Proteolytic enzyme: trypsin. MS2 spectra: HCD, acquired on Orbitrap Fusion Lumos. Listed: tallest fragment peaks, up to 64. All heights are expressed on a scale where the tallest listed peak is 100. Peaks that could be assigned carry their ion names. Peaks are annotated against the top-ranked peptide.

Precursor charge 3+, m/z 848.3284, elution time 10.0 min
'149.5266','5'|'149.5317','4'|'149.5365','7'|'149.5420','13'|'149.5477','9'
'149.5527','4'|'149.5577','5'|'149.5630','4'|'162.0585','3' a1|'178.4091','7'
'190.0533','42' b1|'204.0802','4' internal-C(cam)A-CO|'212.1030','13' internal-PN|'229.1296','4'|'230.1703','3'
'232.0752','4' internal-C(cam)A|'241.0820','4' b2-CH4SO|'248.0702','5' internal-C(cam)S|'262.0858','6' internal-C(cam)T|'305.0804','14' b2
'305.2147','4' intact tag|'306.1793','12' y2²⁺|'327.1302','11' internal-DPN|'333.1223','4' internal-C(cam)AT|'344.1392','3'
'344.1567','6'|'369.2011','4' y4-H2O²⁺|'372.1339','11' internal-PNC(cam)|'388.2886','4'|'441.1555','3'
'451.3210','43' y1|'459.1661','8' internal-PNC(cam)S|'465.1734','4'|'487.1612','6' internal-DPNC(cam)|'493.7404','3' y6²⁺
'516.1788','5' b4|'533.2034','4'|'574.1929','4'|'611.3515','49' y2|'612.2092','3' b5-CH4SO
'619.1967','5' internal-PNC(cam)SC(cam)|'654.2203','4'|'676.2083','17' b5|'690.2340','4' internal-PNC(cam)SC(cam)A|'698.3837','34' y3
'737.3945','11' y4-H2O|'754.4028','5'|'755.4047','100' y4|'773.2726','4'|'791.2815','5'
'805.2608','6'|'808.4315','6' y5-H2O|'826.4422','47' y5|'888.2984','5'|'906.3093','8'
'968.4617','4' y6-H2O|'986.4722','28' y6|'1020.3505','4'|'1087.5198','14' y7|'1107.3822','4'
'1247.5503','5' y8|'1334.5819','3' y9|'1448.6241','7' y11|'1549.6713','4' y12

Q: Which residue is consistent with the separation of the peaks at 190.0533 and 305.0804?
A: Delta = 115.0271; match: aspartate (D) (residue mass 115.0269).

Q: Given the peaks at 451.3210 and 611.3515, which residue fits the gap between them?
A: The spacing comes out at 160.0305. That corresponds to cysteine (C) with carbamidomethylation, residue mass 160.0306.

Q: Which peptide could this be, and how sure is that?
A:
#1 (ac)-M(ox)DPNC(cam)SC(cam)ATGGSC(cam)TC(cam)AGSC(cam)K(tmtpro) (0.99)

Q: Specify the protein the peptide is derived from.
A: Metallothionein-1E (MT1E, P04732), residues 1 to 20.

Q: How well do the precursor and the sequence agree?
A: Calculated m/z: 848.3288; error: -0.5 ppm.

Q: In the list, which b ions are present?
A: b1, b2, b4 and b5.